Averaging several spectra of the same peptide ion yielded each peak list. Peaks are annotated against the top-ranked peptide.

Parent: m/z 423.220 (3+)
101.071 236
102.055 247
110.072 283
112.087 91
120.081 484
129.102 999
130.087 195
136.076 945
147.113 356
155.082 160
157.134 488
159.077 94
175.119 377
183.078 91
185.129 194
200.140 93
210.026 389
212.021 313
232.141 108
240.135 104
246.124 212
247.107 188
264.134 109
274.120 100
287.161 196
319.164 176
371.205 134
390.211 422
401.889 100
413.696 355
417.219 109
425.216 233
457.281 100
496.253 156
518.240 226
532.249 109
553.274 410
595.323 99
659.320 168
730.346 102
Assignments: 147.113 is y1+; 371.205 is b3+; 518.240 is b4+; 129.102 is y1-H2O+; 130.087 is y1-NH3+; 457.281 is y4-NH3+; 120.081 is b2-NH3++; 730.346 is b6-CH4SO+; 401.889 is precursor-CH4SO+++; 417.219 is precursor-H2O+++; 101.071 is Imm-Q; 102.055 is Imm-E; 112.087 is Imm-R-NH3
Sequence: VRDM[Oxidation]FEQAKK
Match probability: 90%
Other contenders: -
Molecular formula: C54H90N16O17S | Calculated monoisotopic mass: 1266.6391 Da | Intensity explained: 34% | Bond coverage: 3 of 9 | Taxon: Escherichia coli

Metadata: The biological source of the sample is Escherichia coli. Spectra were acquired by HCD fragmentation.